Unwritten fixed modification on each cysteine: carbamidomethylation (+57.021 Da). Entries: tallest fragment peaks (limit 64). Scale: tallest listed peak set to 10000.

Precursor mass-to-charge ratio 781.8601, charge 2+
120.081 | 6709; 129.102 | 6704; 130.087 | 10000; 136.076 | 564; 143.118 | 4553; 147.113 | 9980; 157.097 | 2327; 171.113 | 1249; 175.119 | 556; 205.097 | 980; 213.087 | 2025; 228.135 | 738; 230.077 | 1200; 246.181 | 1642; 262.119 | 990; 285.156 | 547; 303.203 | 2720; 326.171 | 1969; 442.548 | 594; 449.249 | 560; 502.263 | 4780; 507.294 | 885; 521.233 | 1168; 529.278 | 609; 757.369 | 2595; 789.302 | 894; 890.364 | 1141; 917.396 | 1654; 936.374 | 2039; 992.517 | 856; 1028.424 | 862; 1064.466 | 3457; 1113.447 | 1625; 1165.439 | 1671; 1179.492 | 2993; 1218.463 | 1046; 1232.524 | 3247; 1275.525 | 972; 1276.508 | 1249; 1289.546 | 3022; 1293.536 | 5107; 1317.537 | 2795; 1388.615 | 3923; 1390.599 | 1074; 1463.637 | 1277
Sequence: no reliable match
Observed mass: 1561.706 Da

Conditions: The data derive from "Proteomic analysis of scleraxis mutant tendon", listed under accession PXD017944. Species: Mus musculus. Recorded for this sample: material: plantaris tendon; genotype: wild type; treatment: mechanical overload; time: 14 days overload; extract: 4 M guanidine-HCl soluble fraction. Digestion of the proteins employed trypsin. MS instrument: Q Exactive.